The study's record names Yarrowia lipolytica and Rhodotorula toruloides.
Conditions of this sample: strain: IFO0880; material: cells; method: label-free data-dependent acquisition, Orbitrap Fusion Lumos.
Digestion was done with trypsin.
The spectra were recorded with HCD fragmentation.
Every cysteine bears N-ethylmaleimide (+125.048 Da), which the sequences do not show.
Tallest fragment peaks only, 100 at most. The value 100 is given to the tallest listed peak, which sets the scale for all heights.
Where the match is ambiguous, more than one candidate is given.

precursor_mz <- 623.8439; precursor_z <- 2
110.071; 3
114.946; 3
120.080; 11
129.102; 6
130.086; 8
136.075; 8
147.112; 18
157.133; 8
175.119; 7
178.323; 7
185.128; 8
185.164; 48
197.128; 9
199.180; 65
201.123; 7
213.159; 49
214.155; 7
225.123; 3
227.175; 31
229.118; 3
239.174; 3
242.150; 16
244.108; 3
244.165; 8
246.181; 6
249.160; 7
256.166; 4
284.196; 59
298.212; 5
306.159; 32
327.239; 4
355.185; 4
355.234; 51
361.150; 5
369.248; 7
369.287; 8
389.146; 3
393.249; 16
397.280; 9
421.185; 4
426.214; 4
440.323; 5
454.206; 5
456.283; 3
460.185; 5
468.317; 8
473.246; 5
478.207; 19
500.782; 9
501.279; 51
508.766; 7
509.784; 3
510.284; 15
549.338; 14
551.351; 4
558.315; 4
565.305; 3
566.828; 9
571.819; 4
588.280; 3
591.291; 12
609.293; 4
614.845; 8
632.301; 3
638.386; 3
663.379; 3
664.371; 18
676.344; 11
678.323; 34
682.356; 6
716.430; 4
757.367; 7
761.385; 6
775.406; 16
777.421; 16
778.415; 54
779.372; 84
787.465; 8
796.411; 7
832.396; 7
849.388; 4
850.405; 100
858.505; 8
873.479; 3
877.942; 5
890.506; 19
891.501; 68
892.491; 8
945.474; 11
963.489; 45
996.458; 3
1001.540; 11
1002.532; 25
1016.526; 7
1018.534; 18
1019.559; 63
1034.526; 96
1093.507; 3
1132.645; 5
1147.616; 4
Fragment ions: 157.133 int(LA-CO), 175.119 y1, 185.128 int(LA), 185.164 a2, 201.123 int(SL), 213.159 b2, 256.166 int(ALA), 284.196 b3, 298.212 int(LAL), 306.159 y2, 369.248 int(LALA), 369.287 a4, 397.280 b4, 421.185 y3, 440.323 a5, 468.317 b5, 473.246 y9-H2O++, 478.207 y4, 508.766 y10-H2O++, 551.351 b6-H2O, 565.305 y11-H2O++, 591.291 y5, 638.386 b7-H2O, 678.323 y6, 779.372 y7, 832.396 y8-H2O, 850.405 y8, 945.474 y9-H2O, 963.489 y9, 1016.526 y10-H2O, 1034.526 y10, 1147.616 y11
Putative IDs:
- VLALATSLGDMR: very high
Modifications: none | Formula: C53H95N15O17S | Calculated mass: 1245.6751 Da | Mass error: -1.5 ppm | Intensity explained: 46% | Cleavages seen: 11 of 11 | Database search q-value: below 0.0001 | Specificity: one end was not made by the enzyme